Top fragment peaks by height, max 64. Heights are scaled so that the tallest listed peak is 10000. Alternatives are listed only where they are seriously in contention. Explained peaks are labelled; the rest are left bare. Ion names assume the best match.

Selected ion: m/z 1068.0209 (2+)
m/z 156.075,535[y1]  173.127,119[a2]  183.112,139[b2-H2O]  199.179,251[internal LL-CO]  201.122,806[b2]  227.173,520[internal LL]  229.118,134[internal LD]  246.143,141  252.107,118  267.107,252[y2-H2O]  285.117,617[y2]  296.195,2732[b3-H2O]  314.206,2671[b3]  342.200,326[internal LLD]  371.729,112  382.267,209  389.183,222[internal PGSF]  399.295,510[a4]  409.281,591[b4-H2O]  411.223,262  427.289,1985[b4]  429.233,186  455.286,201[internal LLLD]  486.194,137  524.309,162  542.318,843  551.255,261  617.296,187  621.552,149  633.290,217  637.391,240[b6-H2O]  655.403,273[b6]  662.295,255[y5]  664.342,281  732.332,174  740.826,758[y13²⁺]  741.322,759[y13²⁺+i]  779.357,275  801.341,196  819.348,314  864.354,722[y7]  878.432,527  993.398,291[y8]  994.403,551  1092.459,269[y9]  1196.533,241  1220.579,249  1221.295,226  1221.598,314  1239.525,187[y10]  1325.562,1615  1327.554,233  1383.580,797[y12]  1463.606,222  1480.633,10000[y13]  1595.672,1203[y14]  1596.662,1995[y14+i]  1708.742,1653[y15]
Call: ISLLLDPGSFVESDMFVEH (0.99)
Calculated mass: 2134.0293 Da
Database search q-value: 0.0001
Organism: Homo sapiens
Observed mass: 2134.027 Da
Specificity: one end was not made by the enzyme

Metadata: The sample is from Homo sapiens. Recorded for this sample: strain: HCT116; material: cells; treatment: doxorubicin and biotin; dose: doxorubicin 1 µM; biotin 50 µM; time: 24 h; medium: McCoy's 5A with dialyzed FBS; extract: streptavidin enrichment of biotinylated proteins. Proteolysis was carried out with trypsin. The instrument used was Q Exactive. Fragments with a clear isotope pattern were recalculated as singly charged ions.